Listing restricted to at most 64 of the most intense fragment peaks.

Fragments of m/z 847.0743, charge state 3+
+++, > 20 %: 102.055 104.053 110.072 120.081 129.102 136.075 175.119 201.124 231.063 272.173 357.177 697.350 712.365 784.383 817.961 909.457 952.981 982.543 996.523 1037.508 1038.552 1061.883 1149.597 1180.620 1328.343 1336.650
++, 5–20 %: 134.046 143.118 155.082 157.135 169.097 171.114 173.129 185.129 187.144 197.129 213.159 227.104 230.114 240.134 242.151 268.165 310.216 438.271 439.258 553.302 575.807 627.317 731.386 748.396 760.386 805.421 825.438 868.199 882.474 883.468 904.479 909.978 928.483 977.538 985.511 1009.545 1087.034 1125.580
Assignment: (+26)-LGLEEESPVGLADLIAANIEDDDD (prob. 40%)
Peak labels: 102.055 imm. E, 134.046 y1, 197.129 b2, 231.063 y2-H2O, 310.216 b3, 439.258 b4, 697.350 b6, 784.383 b7, 1037.508 b10, 1336.650 b13

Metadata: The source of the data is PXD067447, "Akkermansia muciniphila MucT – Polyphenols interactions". The sample originates from Akkermansia muciniphila ATCC BAA-835. Proteolysis was carried out with trypsin. Instrument and fragmentation method: Orbitrap Exploris 480, HCD.